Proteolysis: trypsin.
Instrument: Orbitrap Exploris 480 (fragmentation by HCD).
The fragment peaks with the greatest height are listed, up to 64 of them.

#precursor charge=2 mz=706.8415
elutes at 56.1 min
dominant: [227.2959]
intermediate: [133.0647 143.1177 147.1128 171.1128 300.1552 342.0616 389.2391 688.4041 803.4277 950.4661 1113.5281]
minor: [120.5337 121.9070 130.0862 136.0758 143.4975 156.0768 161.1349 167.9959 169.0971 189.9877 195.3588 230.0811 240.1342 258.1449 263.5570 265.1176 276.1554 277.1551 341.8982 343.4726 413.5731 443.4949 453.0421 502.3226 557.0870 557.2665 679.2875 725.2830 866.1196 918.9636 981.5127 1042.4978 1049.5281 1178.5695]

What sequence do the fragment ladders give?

The 2+ precursor at m/z 706.8415 corresponds to a neutral mass of 1411.668 Da.

Reading from the C-terminal end, the y series starts at water plus a proton (19.018):
y1 147.1128: +128.0950 = K
y2 276.1554: +129.0426 = E
y3 389.2391: +113.0837 = L/I
y4 502.3226: +113.0835 = L/I
y5 688.4041: +186.0815 = W
y6 803.4277: +115.0236 = D
y7 950.4661: +147.0384 = M(+15.99)
y8 1113.5281: +163.0620 = Y
Gap between the last y ion and the whole peptide (MH+): 299.15 = perhaps L/I + W (order unknown)

Take a proton (1.007) as the start and read the b series from the N-terminus:
b2 171.1128: +170.1055 = perhaps A + V, or G + L/I (order unknown)
b3 300.1552: +129.0424 = E
b 725.2830: +425.1278 = a gap of unknown composition

Putting the steps together: [170.1055]EYM(+15.99)DWLLEK. This is not a full sequence. Read L as L or I.

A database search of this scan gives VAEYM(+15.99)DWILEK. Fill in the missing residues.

170.1055: VA, 170.106 by calculation
Its calculated mass is 1411.669 Da, and the precursor gives 1411.668.

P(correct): 99%
Fragment ions: y(1) = 147.1128 | y(2) = 276.1554 | y(3) = 389.2391 | y(4) = 502.3226 | y(5) = 688.4041 | y(6) = 803.4277 | y(7) = 950.4661 | y(8) = 1113.5281 | y(8)++ = 557.2665 | b(2) = 171.1128 | b(3) = 300.1552 | b(6) = 725.2830 | y(1)-NH3 = 130.0862 | y(2)-H2O = 258.1449 | y(8)-CH4SO = 1049.5281 | y(9)-CH4SO = 1178.5695 | a(2) = 143.1177 | imm(Y) = 136.0758